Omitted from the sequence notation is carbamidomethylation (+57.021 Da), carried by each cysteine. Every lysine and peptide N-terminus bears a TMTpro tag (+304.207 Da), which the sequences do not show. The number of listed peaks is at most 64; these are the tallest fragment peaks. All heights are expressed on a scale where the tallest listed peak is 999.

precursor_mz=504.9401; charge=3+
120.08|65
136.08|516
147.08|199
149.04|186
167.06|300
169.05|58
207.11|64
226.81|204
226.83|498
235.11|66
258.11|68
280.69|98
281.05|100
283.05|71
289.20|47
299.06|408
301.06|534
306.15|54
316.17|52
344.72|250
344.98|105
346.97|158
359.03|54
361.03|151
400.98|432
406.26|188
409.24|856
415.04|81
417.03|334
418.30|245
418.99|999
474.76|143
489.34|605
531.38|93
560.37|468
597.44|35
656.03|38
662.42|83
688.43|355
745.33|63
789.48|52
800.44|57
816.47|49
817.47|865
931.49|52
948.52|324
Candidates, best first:
#1 LAAQEMLAAYAG, probability 0.99
Mods: only the fixed ones; Molecular formula: C61[13C]7H110N14[15N]2O20S; Mass error: +0.4 ppm; Backbone bonds with an ion: 7 of 11; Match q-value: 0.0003; Order taken from the database: L7-Y10, A11-G12
Identified fragments: {"147.08": "y2 +AG", "418.30": "b1 +L", "489.34": "b2 +A", "560.37": "b3 +A", "688.43": "b4 +Q", "817.47": "b5 +E", "948.52": "b6 +M", "800.44": "b5-NH3", "931.49": "b6-NH3", "789.48": "a5", "306.15": "internal AAY", "316.17": "internal MLA", "136.08": "immonium Y"}

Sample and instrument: Protein cleavage by trypsin. Recorded on Orbitrap Fusion Lumos.